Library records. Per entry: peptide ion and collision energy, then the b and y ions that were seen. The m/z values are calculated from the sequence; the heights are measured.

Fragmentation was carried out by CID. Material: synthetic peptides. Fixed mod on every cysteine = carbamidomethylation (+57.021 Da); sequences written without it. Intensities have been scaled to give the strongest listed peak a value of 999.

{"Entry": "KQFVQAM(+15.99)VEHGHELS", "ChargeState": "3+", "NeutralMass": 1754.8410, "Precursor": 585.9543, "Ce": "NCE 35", "msms": [[769.364,999,"b13^2+"],[814.380,514,"y14^2+"],[542.257,428,"y5"],[704.843,371,"b12^2+"],[750.351,128,"y13^2+"],[825.906,71,"b14^2+"],[679.316,57,"y6"],[219.134,43,"y2"],[676.817,43,"y12^2+"],[907.427,43,"y8"],[503.298,29,"b4"],[563.253,29,"y10^2+"],[607.803,29,"b10^2+"],[627.283,29,"y11^2+"],[702.393,29,"b6"],[808.358,29,"y7"],[849.429,29,"b7"],[340.162,14,"y6^2+"],[351.700,14,"b6^2+"],[425.218,14,"b7^2+"],[454.217,14,"y8^2+"],[631.356,14,"b5"]]}

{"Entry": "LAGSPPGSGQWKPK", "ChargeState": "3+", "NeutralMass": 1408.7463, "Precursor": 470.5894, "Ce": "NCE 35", "msms": [[613.320,999,"y12^2+"],[648.838,210,"y13^2+"],[541.293,130,"y10^2+"],[185.128,100,"b2"],[584.809,40,"y11^2+"],[329.182,20,"b4"],[244.166,10,"y2"],[583.801,10,"b12^2+"]]}

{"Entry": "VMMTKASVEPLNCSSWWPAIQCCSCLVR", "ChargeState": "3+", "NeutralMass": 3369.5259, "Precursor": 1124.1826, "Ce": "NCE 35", "msms": [[1363.628,999,"y11"],[1082.454,430,"y8"],[1197.534,380,"y19^2+"],[1004.460,350,"b17^2+"],[682.318,330,"y11^2+"],[977.479,260,"b9"],[775.357,220,"y12^2+"],[1092.466,200,"y17^2+"],[954.395,180,"y7"],[1262.055,180,"y20^2+"],[848.437,170,"b8"],[1549.707,150,"y12"],[1088.505,120,"b19^2+"],[1195.538,120,"y9"],[955.429,100,"y15^2+"],[911.420,90,"b16^2+"],[1035.444,70,"y16^2+"],[1187.616,70,"b11"],[1822.819,70,"y14"],[749.368,60,"b7"],[794.365,60,"y6"],[1355.106,60,"y22^2+"],[1598.714,60,"b27^2+"],[634.334,50,"y5"],[1266.575,50,"y10"],[1454.672,50,"y24^2+"],[1821.833,50,"b16"],[868.397,40,"y13^2+"],[1052.986,40,"b18^2+"],[1074.532,40,"b10"],[1145.047,40,"b20^2+"],[1301.659,40,"b12"],[1412.623,40,"b24^2+"],[662.336,30,"b6"],[731.349,30,"b13^2+"],[818.381,30,"b15^2+"],[1311.590,30,"y21^2+"],[1548.722,30,"b14"],[1635.754,30,"b15"],[547.302,20,"y4"],[591.299,20,"b5"],[594.312,20,"b11^2+"],[598.273,20,"y9^2+"],[774.865,20,"b14^2+"],[1209.076,20,"b21^2+"],[1369.107,20,"b23^2+"],[1390.624,20,"y23^2+"],[1492.638,20,"b25^2+"],[1505.196,20,"y25^2+"],[1570.716,20,"y26^2+"],[1909.851,20,"y15"],[463.204,10,"b4"],[1149.008,10,"y18^2+"],[1461.690,10,"b13"],[1735.786,10,"y13"]]}

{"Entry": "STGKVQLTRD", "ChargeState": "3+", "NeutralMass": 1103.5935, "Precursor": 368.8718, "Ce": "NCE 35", "msms": [[458.764,999,"y8^2+"],[189.087,120,"b2"],[509.288,100,"y9^2+"],[504.278,20,"y4"]]}

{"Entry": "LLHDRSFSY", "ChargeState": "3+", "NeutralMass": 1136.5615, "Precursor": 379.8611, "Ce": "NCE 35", "msms": [[479.261,999,"b4"],[364.234,430,"b3"],[182.081,250,"y1"],[435.235,130,"b7^2+"],[512.746,50,"y8^2+"],[269.113,30,"y2"],[456.204,30,"y7^2+"],[182.621,20,"b3^2+"],[361.701,20,"b6^2+"]]}

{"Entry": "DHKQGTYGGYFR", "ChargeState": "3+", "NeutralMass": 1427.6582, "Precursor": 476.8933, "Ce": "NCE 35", "msms": [[599.294,999,"y5"],[588.793,813,"y10^2+"],[542.272,372,"y4"],[253.093,305,"b2"],[432.206,271,"y7^2+"],[762.357,220,"y6"],[381.682,186,"y6^2+"],[322.187,119,"y2"],[415.693,119,"b7^2+"],[485.251,119,"y3"],[444.204,85,"b8^2+"],[175.119,68,"y1"],[566.268,68,"b5"],[509.247,51,"b4"],[524.746,51,"y9^2+"],[667.316,51,"b6"],[300.150,34,"y5^2+"],[334.162,34,"b6^2+"],[381.188,34,"b3"],[460.717,34,"y8^2+"],[554.246,34,"b10^2+"],[627.781,34,"b11^2+"],[271.640,17,"y4^2+"]]}

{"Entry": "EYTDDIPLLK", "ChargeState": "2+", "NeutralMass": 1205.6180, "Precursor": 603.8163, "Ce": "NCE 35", "msms": [[470.334,999,"y4"],[457.763,230,"y8^2+"],[583.418,190,"y5"],[813.472,190,"y7"],[914.519,190,"y8"],[698.445,180,"y6"],[737.299,50,"b6"],[260.197,40,"y2"],[293.113,30,"b2"],[539.295,30,"y9^2+"],[1060.520,30,"b9"],[373.281,20,"y3"],[509.188,20,"b4"],[624.215,20,"b5"]]}

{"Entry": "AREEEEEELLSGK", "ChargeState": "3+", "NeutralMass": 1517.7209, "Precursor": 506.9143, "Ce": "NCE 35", "msms": [[615.273,999,"b5"],[558.246,809,"b9^2+"],[404.250,619,"y4"],[291.166,609,"y3"],[437.183,450,"b7^2+"],[646.377,430,"y6"],[517.334,380,"y5"],[658.304,360,"b11^2+"],[372.662,220,"b6^2+"],[744.316,210,"b6"],[775.420,210,"y7"],[388.213,130,"y7^2+"],[1002.401,110,"b8"],[204.134,100,"y2"],[259.171,100,"y5^2+"],[486.231,90,"b4"],[873.358,70,"b7"],[308.140,60,"b5^2+"],[452.735,60,"y8^2+"],[1115.485,50,"b9"],[323.692,40,"y6^2+"],[228.146,30,"b2"],[904.462,30,"y8"],[357.188,20,"b3"],[686.815,20,"b12^2+"]]}

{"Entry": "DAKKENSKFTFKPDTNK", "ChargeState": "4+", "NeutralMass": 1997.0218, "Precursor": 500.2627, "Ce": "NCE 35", "msms": [[574.283,999,"y5"],[476.249,630,"y12^3+"],[287.645,586,"y5^2+"],[475.751,521,"y8^2+"],[604.660,434,"y15^3+"],[549.285,369,"y9^2+"],[712.880,369,"b12^2+"],[561.962,348,"y14^3+"],[648.833,348,"b11^2+"],[451.241,282,"b8^2+"],[546.282,282,"b14^3+"],[575.299,261,"b10^2+"],[617.979,239,"b16^3+"],[362.203,217,"y3"],[579.965,217,"b15^3+"],[477.230,152,"y4"],[443.261,109,"b4"],[524.775,109,"b9^2+"],[613.332,109,"y10^2+"],[713.870,87,"y12^2+"],[438.235,65,"y11^3+"],[628.339,65,"y16^3+"],[187.071,43,"b2"],[351.693,43,"y6^2+"],[409.224,43,"y10^3+"],[425.227,43,"y7^2+"],[432.891,43,"b11^3+"],[507.940,43,"b13^3+"],[572.304,43,"b5"],[656.848,43,"y11^2+"],[686.347,43,"b6"],[702.378,43,"y6"],[778.391,43,"y13^2+"],[842.439,22,"y14^2+"]]}

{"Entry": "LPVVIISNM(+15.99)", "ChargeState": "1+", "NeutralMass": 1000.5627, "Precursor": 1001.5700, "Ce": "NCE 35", "msms": [[522.365,999,"b5"],[635.449,819,"b6"],[409.281,470,"b4"],[836.524,290,"b8"],[593.296,160,"y5"],[722.481,160,"b7"],[480.212,130,"y4"],[692.365,90,"y6"],[367.128,70,"y3"],[310.213,40,"b3"],[791.433,30,"y7"],[888.486,30,"y8"]]}

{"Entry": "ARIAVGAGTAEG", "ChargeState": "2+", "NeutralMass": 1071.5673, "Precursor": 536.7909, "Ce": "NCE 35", "msms": [[499.275,999,"b11^2+"],[868.500,280,"b10"],[511.335,260,"b5"],[639.394,210,"b7"],[562.247,180,"y7"],[797.463,140,"b9"],[434.188,130,"y5"],[412.267,120,"b4"],[434.754,80,"b10^2+"],[505.225,80,"y6"],[661.315,80,"y8"],[205.082,50,"y2"],[276.119,50,"y3"],[568.357,40,"b6"],[696.415,40,"b8"],[341.230,30,"b3"],[399.235,30,"b9^2+"],[845.436,30,"y10"],[228.146,20,"b2"],[377.167,20,"y4"],[501.272,20,"y11^2+"],[732.352,10,"y9"]]}

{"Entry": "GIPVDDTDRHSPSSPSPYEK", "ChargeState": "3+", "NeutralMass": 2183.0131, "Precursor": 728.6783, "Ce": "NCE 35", "msms": [[1007.461,999,"y18^2+"],[909.400,277,"y16^2+"],[597.288,222,"b6"],[991.473,222,"y9"],[686.336,111,"y12^2+"],[851.887,111,"y15^2+"],[958.935,111,"y17^2+"],[496.240,55,"y9^2+"],[720.356,55,"y6"],[794.374,55,"y14^2+"],[1019.461,55,"b19^2+"]]}

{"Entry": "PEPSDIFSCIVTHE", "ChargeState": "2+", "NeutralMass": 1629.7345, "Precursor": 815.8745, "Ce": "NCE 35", "msms": [[702.827,999,"y12^2+"],[1404.646,350,"y12"],[992.451,290,"y8"],[845.382,170,"y7"],[1105.535,110,"y9"],[758.350,70,"y6"],[386.167,50,"y3"],[485.235,50,"y4"],[526.214,50,"b5"],[639.298,50,"b6"],[1220.562,50,"y10"],[742.348,40,"b13^2+"],[598.320,30,"y5"],[786.367,30,"b7"],[1146.514,30,"b10"],[1245.582,30,"b11"],[1307.594,30,"y11"],[285.119,20,"y2"],[411.187,20,"b4"],[767.348,20,"y13^2+"],[1346.630,20,"b12"],[873.399,10,"b8"],[1033.430,10,"b9"]]}